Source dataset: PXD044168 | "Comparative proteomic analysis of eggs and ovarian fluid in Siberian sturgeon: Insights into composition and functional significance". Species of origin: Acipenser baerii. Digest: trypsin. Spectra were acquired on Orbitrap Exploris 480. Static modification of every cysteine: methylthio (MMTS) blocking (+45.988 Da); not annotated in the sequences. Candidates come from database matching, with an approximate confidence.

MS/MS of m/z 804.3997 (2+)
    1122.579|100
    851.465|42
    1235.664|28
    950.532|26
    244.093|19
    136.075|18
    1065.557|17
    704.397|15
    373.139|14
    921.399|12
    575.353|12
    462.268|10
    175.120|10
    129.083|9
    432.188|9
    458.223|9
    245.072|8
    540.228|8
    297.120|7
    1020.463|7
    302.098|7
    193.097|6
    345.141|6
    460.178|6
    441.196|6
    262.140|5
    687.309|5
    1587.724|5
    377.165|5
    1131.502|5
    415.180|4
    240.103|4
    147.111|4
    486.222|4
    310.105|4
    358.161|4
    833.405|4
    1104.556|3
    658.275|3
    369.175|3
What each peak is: 175.120 y1 +R, 462.268 y4 +STV, 575.353 y5 +I, 704.397 y6 +E, 851.465 y7 +F, 950.532 y8 +V, 1065.557 y9 +D, 1122.579 y10 +G, 1235.664 y11 +L, 244.093 b3 +AGD, 373.139 b4 +E, 486.222 b5 +L, 658.275 b7 +GD, 1104.556 y10-H2O, 345.141 a4, 458.223 a5, 302.098 int(GDE), 358.161 int(DEL)
Likeliest peptide: AGDELGDVFEISTVR (prob. 99%)
Calculated mass: 1606.7839 Da | Bond coverage: 10 of 14 | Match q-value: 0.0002 | Protein match: Aminopeptidase W07G4.4 (lap-2, A0AAD8CPG9) | Protein positions: 411-425 | Neutral mass: 1606.785 Da